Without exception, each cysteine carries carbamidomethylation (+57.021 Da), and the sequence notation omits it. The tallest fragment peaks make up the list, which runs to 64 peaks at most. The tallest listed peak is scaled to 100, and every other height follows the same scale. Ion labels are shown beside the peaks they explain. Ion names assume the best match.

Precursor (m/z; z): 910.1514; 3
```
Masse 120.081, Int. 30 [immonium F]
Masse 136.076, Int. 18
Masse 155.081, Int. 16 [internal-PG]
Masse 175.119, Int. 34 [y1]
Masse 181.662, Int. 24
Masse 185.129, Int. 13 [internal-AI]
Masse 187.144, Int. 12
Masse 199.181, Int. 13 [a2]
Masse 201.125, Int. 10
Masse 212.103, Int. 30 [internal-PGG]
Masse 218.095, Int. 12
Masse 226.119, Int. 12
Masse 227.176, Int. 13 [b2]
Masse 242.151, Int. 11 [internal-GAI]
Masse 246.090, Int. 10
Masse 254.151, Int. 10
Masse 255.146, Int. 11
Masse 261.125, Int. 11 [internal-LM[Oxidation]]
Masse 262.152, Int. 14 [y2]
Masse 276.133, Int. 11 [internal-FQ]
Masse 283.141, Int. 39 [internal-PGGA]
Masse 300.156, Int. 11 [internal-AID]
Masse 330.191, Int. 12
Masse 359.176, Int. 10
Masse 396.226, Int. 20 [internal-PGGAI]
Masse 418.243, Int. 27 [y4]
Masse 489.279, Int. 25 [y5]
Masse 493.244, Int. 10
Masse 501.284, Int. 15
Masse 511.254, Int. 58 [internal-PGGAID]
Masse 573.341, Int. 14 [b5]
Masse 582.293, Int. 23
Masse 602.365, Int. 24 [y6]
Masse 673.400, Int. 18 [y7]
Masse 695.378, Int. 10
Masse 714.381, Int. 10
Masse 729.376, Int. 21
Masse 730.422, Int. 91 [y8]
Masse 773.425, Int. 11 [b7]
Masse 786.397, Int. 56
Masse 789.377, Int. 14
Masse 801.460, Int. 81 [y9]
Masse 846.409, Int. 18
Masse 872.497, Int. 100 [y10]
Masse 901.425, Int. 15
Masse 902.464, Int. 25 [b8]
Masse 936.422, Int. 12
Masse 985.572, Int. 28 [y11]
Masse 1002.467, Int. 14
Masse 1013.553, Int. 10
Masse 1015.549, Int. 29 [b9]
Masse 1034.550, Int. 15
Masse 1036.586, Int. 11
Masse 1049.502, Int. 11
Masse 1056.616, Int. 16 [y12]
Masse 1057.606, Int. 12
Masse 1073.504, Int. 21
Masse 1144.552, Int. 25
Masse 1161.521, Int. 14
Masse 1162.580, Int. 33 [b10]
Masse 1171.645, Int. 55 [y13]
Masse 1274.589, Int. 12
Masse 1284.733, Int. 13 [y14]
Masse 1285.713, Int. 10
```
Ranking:
  LIFQAAEELM[Oxidation]PGGAIDAIAAGALAGVSR: high, 99%
Modified residues: oxidation on M10 | Elemental formula: C120H198N32O38S | Theoretical neutral mass: 2727.4266 Da | Intensity explained: 65% | Bonds covered: 19 of 27 | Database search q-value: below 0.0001 | Measured neutral mass: 2727.432 Da | Residues whose order the peaks leave open: F3-A5, A6-E7, P11-A14, G25-V26
Looks chimeric with: NMITGAAQMDGAILVVAATDGPMPQTR, charge 3, m/z 910.45; its peaks: 246.09 = b2, 359.18 = b3, 729.38 = y6, 786.40 = y7, 901.43 = y8, 1002.47 = y9, 1073.50 = y10, 1144.55 = y11, 1274.59 = b13

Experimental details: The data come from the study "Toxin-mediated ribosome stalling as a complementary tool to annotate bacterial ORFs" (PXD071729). Organism: Mycobacterium tuberculosis H37Rv. The sample was digested using trypsin. Note that the instrument was Orbitrap Eclipse.